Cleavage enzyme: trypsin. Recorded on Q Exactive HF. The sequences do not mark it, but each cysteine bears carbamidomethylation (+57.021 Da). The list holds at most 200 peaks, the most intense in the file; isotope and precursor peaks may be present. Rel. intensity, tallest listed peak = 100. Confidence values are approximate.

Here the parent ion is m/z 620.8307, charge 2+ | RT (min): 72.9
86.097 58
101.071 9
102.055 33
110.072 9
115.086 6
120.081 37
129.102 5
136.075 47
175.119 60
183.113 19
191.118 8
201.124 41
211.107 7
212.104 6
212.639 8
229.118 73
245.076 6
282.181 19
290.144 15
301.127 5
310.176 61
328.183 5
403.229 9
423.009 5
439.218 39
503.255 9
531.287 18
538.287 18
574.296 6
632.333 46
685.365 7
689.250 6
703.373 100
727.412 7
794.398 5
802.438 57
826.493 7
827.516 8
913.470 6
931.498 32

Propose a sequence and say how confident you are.
[-17.0265]-QVVEVATQIDR [99%]

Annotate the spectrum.
703.373 y6, 229.118 internal VE, 310.176 b3, 175.119 y1, 86.097 L/I immonium, 802.438 y7, 632.333 y5, 201.124 internal VE-CO, 439.218 b4, 102.055 E immonium, 282.181 a3, 183.113 a2, 531.287 y4, 538.287 b5, 290.144 y2, 101.071 Q immonium, 403.229 y3, 211.107 b2, 685.365 y6-H2O, 913.470 y8-H2O